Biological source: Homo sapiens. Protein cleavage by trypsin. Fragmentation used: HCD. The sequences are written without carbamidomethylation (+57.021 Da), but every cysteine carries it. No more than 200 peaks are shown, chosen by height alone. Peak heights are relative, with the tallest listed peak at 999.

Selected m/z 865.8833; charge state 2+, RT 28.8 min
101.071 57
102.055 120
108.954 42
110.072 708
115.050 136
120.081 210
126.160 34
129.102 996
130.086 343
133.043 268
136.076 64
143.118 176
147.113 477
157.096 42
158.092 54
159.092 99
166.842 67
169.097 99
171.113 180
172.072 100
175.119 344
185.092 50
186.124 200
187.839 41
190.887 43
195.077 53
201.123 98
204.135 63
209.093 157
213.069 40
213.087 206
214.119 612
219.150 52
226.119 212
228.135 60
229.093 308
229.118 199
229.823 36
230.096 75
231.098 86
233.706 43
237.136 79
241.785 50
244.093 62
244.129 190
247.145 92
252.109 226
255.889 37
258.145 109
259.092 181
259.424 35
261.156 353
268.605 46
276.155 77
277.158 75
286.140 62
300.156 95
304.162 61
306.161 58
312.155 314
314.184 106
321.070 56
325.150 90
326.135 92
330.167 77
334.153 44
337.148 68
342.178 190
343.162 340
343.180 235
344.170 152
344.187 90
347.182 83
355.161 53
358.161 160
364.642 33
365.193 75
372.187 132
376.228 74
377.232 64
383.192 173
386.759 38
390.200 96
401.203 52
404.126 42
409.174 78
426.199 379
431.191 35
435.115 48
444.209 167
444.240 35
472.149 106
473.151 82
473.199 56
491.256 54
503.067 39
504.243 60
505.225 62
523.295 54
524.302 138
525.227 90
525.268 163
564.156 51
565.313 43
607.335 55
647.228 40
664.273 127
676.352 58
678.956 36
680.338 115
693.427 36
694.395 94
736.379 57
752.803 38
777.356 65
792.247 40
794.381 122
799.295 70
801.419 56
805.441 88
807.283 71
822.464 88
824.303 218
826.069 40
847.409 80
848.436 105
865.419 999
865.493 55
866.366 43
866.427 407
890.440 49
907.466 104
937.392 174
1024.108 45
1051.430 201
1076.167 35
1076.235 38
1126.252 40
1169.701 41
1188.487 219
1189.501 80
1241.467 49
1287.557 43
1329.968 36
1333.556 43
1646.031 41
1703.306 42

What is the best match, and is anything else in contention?
[+43.0058]-AVETVHNLCCNENK - almost certain

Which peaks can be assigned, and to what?
102.055 imm(E) | 110.072 imm(H) | 115.050 b1 | 129.102 y1-H2O | 130.086 y1-NH3 | 133.043 imm(C(cam)) | 147.113 y1 | 186.124 a2 | 214.119 b2 | 244.129 y2-NH3 | 261.156 y2 | 312.155 int(VET-H2O) | 325.150 b3-H2O | 330.167 int(VET) | 343.162 b3 | 365.193 int(HNL) | 372.187 y3-H2O | 390.200 y3 | 404.126 int(CNE) | 426.199 b4-H2O | 435.115 int(CCN) | 444.209 b4 | 504.243 y4 | 525.227 int(HNLC) | 525.268 b5-H2O | 564.156 int(CCNE) | 664.273 y5 | 680.338 b6 | 777.356 b7-NH3 | 794.381 b7 | 807.283 y6-NH3 | 824.303 y6 | 890.440 b8-NH3 | 907.466 b8 | 937.392 y7 | 1051.430 y8 | 1188.487 y9 | 1287.557 y10

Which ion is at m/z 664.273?
m/z 664.273: y5, the last 5 residues (CNENK), charge 1+.